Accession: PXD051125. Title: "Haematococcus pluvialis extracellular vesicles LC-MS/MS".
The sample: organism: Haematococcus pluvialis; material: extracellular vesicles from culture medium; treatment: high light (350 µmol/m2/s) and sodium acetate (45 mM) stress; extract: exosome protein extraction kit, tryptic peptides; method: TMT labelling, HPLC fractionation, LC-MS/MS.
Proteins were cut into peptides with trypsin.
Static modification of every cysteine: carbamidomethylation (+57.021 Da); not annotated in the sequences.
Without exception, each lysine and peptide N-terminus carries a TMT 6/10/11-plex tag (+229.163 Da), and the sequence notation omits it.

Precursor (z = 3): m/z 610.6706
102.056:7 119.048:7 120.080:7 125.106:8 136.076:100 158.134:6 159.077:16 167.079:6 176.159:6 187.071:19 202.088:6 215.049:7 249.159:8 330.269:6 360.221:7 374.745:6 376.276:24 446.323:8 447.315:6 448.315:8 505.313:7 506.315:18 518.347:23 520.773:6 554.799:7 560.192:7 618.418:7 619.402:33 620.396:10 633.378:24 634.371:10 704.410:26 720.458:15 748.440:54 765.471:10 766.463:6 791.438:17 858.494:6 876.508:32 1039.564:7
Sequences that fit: {"LYIEQYSADAAK": 0.99}
PTMs: only the fixed ones
Molecular formula: C78[13C]8H134N16[15N]2O25
Share of listed intensity explained: 70%
Cleavages seen: 10 of 11
Source protein: phosphoglucomutase (alpha-D-glucose-1,6-bisphosphate-dependent) (HaLaN_08667, A0A699ZBQ4)
Location: 487-498
Order not fixed by the main ion series: L1-Y2
Annotation:
102.056  imm E
136.076  imm Y
159.077  int. SA
187.071  int. AD
376.276  y(1)
447.315  y(2)
506.315  b(2)
518.347  y(3)
619.402  b(3)
633.378  y(4)
704.410  y(5)
748.440  b(4)
791.438  y(6)
858.494  b(5)-H2O
876.508  b(5)
1039.564  b(6)